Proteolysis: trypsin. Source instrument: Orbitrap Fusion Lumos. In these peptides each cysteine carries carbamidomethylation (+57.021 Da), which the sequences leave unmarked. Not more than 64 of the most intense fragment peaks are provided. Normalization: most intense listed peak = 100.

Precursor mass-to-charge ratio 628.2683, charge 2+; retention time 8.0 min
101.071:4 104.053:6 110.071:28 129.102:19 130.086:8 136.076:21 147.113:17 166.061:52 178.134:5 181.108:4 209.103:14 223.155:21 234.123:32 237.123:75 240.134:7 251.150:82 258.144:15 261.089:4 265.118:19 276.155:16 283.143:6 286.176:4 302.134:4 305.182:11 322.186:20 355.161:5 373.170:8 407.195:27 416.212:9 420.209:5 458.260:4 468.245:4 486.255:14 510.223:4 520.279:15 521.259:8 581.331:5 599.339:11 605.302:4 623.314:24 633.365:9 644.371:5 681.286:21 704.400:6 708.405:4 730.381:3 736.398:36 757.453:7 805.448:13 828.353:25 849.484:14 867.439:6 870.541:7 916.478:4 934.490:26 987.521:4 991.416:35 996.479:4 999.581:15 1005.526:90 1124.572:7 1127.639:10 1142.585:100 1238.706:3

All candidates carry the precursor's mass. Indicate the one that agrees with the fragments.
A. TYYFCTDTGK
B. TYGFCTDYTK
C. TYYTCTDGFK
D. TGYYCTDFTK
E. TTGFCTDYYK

The answer is A, TYYFCTDTGK. Looking at matched b and y ions, we get 8 for A, 3 for B, 4 for C, 1 for D and 2 for E.

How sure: 0.99
Assignments: {"129.102": "y(1)-H2O", "130.086": "y(1)-NH3", "136.076": "imm(Y)", "147.113": "y(1)", "237.123": "a(2)", "265.118": "b(2)", "305.182": "y(3)", "420.209": "y(4)", "521.259": "y(5)", "681.286": "y(6)", "828.353": "y(7)", "991.416": "y(8)"}
Likely interfering peptide: IHAETALLMEK/2 at m/z 628.34, with b(2) 251.150, y(2) 276.155, b(3) 322.186, y(3) 407.195, y(4) 520.279, b(6) 623.314, y(5) 633.365, y(6) 704.400, b(7) 736.398, y(7) 805.448, b(8) 849.484, y(8) 934.490, y(9) 1005.526, y(10) 1142.585